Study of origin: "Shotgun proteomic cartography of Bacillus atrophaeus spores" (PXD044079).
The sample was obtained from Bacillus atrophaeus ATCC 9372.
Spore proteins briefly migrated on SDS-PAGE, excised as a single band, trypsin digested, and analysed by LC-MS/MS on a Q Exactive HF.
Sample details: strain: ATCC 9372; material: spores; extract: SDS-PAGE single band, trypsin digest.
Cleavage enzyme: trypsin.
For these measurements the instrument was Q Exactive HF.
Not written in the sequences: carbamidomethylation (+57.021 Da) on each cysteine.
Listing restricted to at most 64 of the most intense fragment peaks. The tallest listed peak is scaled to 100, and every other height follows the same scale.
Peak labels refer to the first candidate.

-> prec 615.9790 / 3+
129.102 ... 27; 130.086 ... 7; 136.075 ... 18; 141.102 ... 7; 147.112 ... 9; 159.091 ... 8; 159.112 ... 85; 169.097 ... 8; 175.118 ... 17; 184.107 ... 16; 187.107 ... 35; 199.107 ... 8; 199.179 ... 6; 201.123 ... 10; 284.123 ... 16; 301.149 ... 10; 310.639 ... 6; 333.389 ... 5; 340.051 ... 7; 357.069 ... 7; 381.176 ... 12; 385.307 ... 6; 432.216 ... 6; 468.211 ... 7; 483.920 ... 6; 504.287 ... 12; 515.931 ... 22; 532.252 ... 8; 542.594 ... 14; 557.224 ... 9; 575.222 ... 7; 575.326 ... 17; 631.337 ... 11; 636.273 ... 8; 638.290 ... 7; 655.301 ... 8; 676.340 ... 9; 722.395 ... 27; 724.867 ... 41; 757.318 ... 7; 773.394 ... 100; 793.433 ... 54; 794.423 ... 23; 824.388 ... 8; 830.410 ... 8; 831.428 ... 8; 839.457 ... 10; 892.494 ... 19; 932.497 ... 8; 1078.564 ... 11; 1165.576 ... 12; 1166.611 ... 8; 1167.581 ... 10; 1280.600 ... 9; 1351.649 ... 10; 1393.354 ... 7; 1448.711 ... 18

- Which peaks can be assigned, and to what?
  175.12: y1
504.29: y4
575.33: y5
722.40: y6
793.43: y7
892.49: y8
1078.56: y9
1351.65: y12
676.34: y12^2
1448.71: y13
724.87: y13^2
773.39: y14^2
515.93: y14^3
830.41: y15^2
187.11: b2
301.15: b3
169.10: b2-18
284.12: b3-17
381.18: b4-17
159.11: a2
468.21: internal PPADS
159.09: immonium W

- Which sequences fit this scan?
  {"SVNPPADSWVAFANSKR": "99%"}